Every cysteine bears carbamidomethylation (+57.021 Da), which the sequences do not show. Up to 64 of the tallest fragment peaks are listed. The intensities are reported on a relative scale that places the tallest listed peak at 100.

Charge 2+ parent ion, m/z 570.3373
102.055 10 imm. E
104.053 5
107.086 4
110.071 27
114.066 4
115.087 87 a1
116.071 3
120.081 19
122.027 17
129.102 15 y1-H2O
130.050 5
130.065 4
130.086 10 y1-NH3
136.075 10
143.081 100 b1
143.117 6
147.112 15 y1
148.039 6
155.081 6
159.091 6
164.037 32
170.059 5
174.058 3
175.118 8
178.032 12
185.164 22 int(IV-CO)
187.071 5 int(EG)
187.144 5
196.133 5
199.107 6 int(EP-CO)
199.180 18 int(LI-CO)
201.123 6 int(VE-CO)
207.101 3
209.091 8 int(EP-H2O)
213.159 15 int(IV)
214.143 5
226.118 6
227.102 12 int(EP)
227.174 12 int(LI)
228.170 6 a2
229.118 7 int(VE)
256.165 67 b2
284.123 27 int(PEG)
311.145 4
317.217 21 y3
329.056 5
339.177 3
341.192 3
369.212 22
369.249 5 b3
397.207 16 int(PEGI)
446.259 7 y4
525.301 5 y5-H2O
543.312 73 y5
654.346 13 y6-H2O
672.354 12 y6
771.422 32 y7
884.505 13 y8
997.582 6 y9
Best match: [Carbamyl]-VLIVEPEGIK - fairly high
Mods: carbamylation on the N-terminus; Molecular formula: C52H90N12O16; Calculated monoisotopic mass: 1138.6598 Da; Mass error: +0.2 ppm

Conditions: The material is from Rattus norvegicus. Sample conditions: method: nanoLC-MS/MS, data-dependent acquisition, label-free. The protease used was trypsin.